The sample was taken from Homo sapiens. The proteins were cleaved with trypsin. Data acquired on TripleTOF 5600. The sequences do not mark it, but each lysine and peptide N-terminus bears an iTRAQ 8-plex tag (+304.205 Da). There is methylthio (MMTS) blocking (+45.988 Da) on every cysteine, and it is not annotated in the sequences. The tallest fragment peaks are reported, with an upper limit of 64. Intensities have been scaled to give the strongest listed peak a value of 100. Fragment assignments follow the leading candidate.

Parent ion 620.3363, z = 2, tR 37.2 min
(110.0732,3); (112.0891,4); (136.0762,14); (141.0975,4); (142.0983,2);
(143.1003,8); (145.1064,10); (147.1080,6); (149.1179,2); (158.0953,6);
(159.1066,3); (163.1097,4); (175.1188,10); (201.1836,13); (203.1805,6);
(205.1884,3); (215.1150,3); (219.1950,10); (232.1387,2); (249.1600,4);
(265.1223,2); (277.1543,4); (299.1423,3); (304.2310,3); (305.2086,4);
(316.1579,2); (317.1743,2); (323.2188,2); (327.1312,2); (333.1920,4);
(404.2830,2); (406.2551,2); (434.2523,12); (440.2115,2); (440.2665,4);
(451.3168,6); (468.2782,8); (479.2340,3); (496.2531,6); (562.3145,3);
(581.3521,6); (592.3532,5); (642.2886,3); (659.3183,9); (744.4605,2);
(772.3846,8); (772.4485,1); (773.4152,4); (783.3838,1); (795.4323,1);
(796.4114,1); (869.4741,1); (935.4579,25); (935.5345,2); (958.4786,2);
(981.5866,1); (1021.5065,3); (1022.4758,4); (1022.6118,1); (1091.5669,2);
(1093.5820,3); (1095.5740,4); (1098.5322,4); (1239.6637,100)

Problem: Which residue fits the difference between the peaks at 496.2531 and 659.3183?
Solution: It works out to 163.0652, which fits tyrosine (Y) (residue mass 163.0633).

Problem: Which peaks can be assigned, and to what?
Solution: 175.1188 y1, 232.1387 y2, 333.1920 y3, 496.2531 y4, 659.3183 y5, 772.3846 y6, 468.2782 b1, 581.3521 b2, 158.0953 y1-NH3, 215.1150 y2-NH3, 316.1579 y3-NH3, 479.2340 y4-NH3, 642.2886 y5-NH3, 1239.6637 p, 136.0762 imm Y

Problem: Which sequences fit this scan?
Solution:
* YLYYTGR (confidence 99%)

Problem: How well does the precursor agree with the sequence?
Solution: Taking 620.3374 as the calculated m/z, the error equals -1.8 ppm.

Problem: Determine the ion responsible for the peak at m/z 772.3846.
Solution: The m/z 772.3846 peak is y6, meaning the last 6 residues (LYYTGR), charge 1+.

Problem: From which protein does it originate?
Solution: 26S proteasome non-ATPase regulatory subunit 3 (PSMD3, O43242), residues 288 to 294.

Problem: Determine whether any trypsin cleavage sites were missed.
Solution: No missed cleavages.